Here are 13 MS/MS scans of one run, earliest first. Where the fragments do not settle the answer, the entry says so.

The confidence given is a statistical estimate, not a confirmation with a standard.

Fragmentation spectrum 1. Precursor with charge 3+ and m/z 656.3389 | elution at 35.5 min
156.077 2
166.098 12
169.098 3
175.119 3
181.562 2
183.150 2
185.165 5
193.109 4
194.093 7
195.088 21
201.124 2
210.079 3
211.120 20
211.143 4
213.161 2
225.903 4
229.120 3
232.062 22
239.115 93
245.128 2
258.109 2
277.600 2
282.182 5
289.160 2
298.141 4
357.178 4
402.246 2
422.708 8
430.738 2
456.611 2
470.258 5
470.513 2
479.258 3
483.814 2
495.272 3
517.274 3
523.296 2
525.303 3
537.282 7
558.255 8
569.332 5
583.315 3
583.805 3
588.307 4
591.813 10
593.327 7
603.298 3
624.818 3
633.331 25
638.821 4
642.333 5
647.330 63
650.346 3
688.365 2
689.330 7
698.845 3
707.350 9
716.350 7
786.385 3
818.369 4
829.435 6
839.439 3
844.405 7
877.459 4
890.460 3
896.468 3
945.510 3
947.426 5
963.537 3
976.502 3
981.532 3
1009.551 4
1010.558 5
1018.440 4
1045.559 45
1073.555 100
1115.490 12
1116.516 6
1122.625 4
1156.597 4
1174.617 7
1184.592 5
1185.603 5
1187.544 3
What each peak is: 175.119 -> y1 | 289.160 -> y2 | 402.246 -> y3 | 517.274 -> y4 | 689.330 -> y6 | 818.369 -> y7 | 1018.440 -> y9 | 1115.490 -> y10 | 558.255 -> y10 2+ | 698.845 -> y13 2+ | 229.120 -> b2 | 357.178 -> b3 | 470.258 -> b4 | 569.332 -> b5 | 201.124 -> a2
Ranking: {"VEQLVPLAPAEEGDDLNR as its M+2 isotope": 0.90}
Calculated mass: 1963.9851 Da

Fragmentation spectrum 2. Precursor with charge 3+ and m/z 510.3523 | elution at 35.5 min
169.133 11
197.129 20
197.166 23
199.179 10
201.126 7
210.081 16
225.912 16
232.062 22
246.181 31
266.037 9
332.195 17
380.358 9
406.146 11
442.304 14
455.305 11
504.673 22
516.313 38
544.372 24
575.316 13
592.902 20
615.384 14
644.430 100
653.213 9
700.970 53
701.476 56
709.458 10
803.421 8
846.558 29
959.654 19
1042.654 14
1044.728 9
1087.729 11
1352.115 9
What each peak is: 246.181 -> y2 | 442.304 -> y4 | 709.458 -> y7 | 644.430 -> y12 2+ | 700.970 -> y13 2+ | 1087.729 -> b10 | 544.372 -> b10 2+ | 592.902 -> b11 2+ | 504.673 -> parent-NH3 3+ | 169.133 -> int PV-CO | 197.129 -> int PV | 701.476 -> y13 2+ iso1
Ranking: {"KIVIRPLPGLPVVK": 0.80}

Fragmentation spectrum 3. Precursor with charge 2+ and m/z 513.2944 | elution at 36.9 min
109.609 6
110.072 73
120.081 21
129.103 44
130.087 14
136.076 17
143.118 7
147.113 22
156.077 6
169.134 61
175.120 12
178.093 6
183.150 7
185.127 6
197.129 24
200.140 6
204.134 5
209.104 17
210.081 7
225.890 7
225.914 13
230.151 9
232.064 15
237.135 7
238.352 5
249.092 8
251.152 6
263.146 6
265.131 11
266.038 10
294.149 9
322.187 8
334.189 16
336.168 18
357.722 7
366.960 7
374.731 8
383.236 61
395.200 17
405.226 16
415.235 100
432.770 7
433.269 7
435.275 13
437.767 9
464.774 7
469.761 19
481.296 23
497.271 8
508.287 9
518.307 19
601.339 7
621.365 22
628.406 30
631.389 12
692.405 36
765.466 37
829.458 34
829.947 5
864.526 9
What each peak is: 147.113 -> y1 | 294.149 -> y2 | 395.200 -> y3 | 508.287 -> y4 | 621.365 -> y5 | 692.405 -> y6 | 829.458 -> y7 | 415.235 -> y7 2+ | 464.774 -> y8 2+ | 197.129 -> b2 | 334.189 -> b3 | 405.226 -> b4 | 518.307 -> b5 | 631.389 -> b6 | 129.103 -> y1-H2O | 130.087 -> y1-NH3 | 230.151 -> y2-CH4SO | 628.406 -> y6-CH4SO | 765.466 -> y7-CH4SO | 383.236 -> y7-CH4SO 2+ | 432.770 -> y8-CH4SO 2+ | 357.722 -> b7-H2O 2+ | 169.134 -> a2 | 481.296 -> parent-CH4SO 2+ | 185.127 -> int AL | 209.104 -> int HA | 237.135 -> int VH | 249.092 -> int TM[Oxidation] | 322.187 -> int HAL | 435.275 -> int HALI | 110.072 -> H immonium
Ranking: {"PVHALITM[Oxidation]K": 0.99}
Calculated mass: 1024.5739 Da; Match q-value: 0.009

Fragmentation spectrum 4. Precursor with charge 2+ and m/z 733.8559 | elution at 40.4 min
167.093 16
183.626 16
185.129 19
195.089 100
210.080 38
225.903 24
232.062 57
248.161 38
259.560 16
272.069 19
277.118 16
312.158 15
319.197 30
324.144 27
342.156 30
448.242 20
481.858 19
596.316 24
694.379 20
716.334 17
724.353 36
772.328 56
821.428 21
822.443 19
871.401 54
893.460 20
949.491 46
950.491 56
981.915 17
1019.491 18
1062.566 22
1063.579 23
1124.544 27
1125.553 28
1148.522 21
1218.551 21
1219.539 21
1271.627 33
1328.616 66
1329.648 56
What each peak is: 248.161 -> y2 | 319.197 -> y3 | 448.242 -> y4 | 694.379 -> y6 | 1124.544 -> y10 | 1271.627 -> y11 | 1328.616 -> y12 | 195.089 -> b2 | 342.156 -> b3 | 772.328 -> b7 | 871.401 -> b8 | 1218.551 -> b11 | 1019.491 -> y9-H2O | 324.144 -> b3-H2O | 167.093 -> a2 | 724.353 -> parent-H2O 2+ | 277.118 -> int FE | 1125.553 -> y10 iso1
Ranking: {"HGFSLDDVFEATK as its M+1 isotope": 0.99}
Calculated mass: 1464.6885 Da; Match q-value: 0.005

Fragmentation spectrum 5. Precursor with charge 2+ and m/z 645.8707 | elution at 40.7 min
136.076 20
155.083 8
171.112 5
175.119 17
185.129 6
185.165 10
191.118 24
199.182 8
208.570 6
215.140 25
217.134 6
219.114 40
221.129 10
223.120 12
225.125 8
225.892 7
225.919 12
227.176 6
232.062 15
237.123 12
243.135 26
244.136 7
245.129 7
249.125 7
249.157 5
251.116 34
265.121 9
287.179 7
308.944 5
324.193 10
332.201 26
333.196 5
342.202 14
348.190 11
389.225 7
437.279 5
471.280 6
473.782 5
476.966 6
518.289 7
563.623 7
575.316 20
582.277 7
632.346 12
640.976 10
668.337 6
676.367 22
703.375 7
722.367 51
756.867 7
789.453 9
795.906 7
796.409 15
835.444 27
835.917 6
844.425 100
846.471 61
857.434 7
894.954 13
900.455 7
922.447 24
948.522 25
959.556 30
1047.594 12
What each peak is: 175.119 -> y1 | 722.367 -> y6 | 835.444 -> y7 | 948.522 -> y8 | 1047.594 -> y9 | 243.135 -> b2 | 342.202 -> b3 | 225.125 -> b2-H2O | 324.193 -> b3-H2O | 437.279 -> b4-H2O | 215.140 -> a2
Ranking: {"EIVLLSQFANR as its M+1 isotope": 0.99}
Calculated mass: 1288.7139 Da; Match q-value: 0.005

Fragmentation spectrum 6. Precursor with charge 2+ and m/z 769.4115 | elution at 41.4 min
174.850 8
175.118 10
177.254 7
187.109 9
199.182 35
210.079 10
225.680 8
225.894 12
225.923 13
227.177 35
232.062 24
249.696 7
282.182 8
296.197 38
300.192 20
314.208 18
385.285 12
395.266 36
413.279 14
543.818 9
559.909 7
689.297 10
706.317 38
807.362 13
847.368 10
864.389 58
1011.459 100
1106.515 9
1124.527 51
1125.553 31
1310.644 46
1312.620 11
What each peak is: 175.118 -> y1 | 706.317 -> y6 | 807.362 -> y7 | 864.389 -> y8 | 1011.459 -> y9 | 1124.527 -> y10 | 1310.644 -> y12 | 227.177 -> b2 | 314.208 -> b3 | 413.279 -> b4 | 689.297 -> y6-NH3 | 847.368 -> y8-NH3 | 1106.515 -> y10-H2O | 296.197 -> b3-H2O | 395.266 -> b4-H2O | 199.182 -> a2 | 187.109 -> int SV | 282.182 -> int ISV-H2O | 300.192 -> int ISV
Ranking: {"LISVIFGTPSMSER as its M+1 isotope": 0.99}
Calculated mass: 1535.8018 Da; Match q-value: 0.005

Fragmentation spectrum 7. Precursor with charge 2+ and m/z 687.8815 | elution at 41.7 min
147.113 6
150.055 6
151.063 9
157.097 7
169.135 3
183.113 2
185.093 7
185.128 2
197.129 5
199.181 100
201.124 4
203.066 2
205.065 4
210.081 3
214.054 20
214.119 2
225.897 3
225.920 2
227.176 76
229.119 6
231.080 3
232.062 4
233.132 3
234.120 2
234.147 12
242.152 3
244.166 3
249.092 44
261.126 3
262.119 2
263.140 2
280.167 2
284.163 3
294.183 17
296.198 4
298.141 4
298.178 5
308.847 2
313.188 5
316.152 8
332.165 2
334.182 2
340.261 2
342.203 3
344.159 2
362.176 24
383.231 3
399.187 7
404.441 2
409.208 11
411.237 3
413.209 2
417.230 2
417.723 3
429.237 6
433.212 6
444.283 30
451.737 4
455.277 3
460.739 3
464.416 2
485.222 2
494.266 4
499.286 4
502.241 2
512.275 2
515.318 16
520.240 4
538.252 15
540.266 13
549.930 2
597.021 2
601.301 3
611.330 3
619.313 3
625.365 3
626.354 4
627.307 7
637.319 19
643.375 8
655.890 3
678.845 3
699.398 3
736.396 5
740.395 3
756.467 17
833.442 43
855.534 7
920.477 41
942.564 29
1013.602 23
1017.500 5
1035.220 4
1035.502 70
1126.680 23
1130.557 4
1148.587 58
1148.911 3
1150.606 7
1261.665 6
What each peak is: 147.113 -> y1 | 234.147 -> y2 | 444.283 -> y4 | 515.318 -> y5 | 643.375 -> y6 | 756.467 -> y7 | 855.534 -> y8 | 942.564 -> y9 | 1013.602 -> y10 | 1126.680 -> y11 | 249.092 -> b2 | 362.176 -> b3 | 433.212 -> b4 | 520.240 -> b5 | 619.313 -> b6 | 625.365 -> y6-H2O | 626.354 -> y6-NH3 | 313.188 -> y6-H2O 2+ | 185.093 -> b2-CH4SO | 231.080 -> b2-H2O | 298.178 -> b3-CH4SO | 344.159 -> b3-H2O | 502.241 -> b5-H2O | 601.301 -> b6-H2O | 334.182 -> a3 | 655.890 -> parent-CH4SO 2+ | 332.165 -> int M[Oxidation]LA
Ranking: {"TM[Oxidation]LASVLQAPISK": 0.90}
Calculated mass: 1373.7588 Da; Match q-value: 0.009

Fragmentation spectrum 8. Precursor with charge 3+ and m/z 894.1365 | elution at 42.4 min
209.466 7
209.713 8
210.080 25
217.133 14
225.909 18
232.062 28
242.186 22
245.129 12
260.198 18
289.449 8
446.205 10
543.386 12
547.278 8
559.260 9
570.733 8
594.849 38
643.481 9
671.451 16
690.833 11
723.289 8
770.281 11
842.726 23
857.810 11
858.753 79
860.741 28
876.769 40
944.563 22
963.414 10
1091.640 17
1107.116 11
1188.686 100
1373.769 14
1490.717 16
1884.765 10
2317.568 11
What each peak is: 260.198 -> y2 | 543.386 -> y5 | 671.451 -> y6 | 944.563 -> y8 | 1091.640 -> y9 | 1188.686 -> y10 | 594.849 -> y10 2+ | 1373.769 -> y12 | 242.186 -> b2 | 1490.717 -> b13 | 446.205 -> int PYAN
Ranking: {"LKPYANQM[Oxidation]NQTGQPFSWQLAVLK as its M+2 isotope": 0.90}
Calculated mass: 2677.3686 Da

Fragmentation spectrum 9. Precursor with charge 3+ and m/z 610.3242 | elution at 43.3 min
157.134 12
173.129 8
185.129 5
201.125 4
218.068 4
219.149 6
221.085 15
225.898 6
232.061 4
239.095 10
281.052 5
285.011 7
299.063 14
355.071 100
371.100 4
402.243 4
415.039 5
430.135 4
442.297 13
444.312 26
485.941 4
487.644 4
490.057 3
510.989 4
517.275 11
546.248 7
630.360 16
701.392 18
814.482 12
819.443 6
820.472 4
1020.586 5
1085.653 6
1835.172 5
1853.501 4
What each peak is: 402.243 -> y3 | 517.275 -> y4 | 630.360 -> y5 | 701.392 -> y6 | 814.482 -> y7 | 185.129 -> b2 | 157.134 -> a2
Ranking: {"ALTEANGDIELAIDNLR as its M+1 isotope": 0.90}
Calculated mass: 1826.9374 Da; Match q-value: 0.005

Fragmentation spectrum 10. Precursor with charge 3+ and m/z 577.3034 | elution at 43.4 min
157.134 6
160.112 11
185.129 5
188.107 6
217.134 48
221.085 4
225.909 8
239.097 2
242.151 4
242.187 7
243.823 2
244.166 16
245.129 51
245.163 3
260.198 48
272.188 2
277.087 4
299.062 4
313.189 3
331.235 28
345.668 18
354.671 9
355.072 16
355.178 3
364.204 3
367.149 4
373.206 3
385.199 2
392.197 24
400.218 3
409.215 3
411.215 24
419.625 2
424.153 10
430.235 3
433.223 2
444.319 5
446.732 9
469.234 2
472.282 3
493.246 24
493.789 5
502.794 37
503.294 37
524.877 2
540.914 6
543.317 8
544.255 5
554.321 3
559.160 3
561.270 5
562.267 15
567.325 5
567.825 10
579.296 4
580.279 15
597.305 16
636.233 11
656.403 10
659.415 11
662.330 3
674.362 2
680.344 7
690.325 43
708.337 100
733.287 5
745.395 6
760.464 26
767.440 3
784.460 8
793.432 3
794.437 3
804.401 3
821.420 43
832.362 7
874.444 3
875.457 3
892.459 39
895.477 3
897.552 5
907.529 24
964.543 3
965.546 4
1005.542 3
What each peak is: 244.166 -> y2 | 373.206 -> y3 | 472.282 -> y4 | 543.317 -> y5 | 656.403 -> y6 | 784.460 -> y7 | 897.552 -> y8 | 277.087 -> b2 | 424.153 -> b3 | 636.233 -> b5 | 733.287 -> b6 | 832.362 -> b7 | 767.440 -> y7-NH3
Ranking: {"M[Oxidation]EFPDPVIQLAVEPK as its M+1 isotope": 0.90}
Calculated mass: 1727.8804 Da; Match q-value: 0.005

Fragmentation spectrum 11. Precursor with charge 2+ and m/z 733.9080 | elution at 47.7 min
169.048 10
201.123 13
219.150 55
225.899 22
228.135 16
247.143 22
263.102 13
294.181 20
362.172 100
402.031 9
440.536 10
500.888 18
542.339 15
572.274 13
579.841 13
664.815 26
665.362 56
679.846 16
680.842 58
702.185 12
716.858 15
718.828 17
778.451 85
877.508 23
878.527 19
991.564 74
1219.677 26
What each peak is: 294.181 -> y2 | 665.362 -> y6 | 778.451 -> y7 | 877.508 -> y8 | 991.564 -> y9 | 1219.677 -> y11 | 247.143 -> b2 | 362.172 -> b3 | 572.274 -> b5-NH3 | 219.150 -> a2 | 201.123 -> int TV | 228.135 -> int IN | 263.102 -> int FD
Ranking: {"VFDINVIGNTVFK as its M+1 isotope": 0.99}
Calculated mass: 1464.7977 Da; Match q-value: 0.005

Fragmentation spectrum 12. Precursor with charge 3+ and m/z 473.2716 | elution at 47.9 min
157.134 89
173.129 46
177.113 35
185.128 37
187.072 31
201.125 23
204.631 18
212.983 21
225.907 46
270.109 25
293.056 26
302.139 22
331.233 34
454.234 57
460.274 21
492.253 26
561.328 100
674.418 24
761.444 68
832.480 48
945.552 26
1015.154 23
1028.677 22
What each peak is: 331.233 -> y3 | 460.274 -> y4 | 561.328 -> y5 | 674.418 -> y6 | 761.444 -> y7 | 832.480 -> y8 | 945.552 -> y9 | 185.128 -> b2 | 454.234 -> b5-H2O | 157.134 -> a2 | 173.129 -> int SI-CO | 187.072 -> int DA | 201.125 -> int SI
Ranking: {"ALDATIASITEALK as its M+1 isotope": 0.99}
Calculated mass: 1415.7872 Da; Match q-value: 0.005

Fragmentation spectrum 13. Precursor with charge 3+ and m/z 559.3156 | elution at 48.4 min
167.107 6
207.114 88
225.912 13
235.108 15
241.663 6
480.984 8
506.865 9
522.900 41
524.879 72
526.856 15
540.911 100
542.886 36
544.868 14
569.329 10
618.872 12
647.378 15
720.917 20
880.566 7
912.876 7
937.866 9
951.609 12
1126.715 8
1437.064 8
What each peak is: 880.566 -> y8 | 951.609 -> y9 | 569.329 -> y11 2+ | 618.872 -> y12 2+ | 647.378 -> y13 2+ | 720.917 -> y14 2+ | 235.108 -> b2 | 207.114 -> a2
Ranking: {"SFFGVDAAHIVVATLK as its M+1 isotope": 0.90}
Calculated mass: 1673.9141 Da; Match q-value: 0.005

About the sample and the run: The study profiles lysine acetylation across the proteome of the Acinetobacter baumannii phage vB_AbaM_DLP3. It compares purified phage particles with phage-infected host cells sampled 15 minutes after infection, and tests several protein solubilisation methods (urea, RapiGest, deoxycholate) to improve coverage. Digestion was done with trypsin. Mass spectrometer: Q Exactive HF. Fragmentation method: HCD.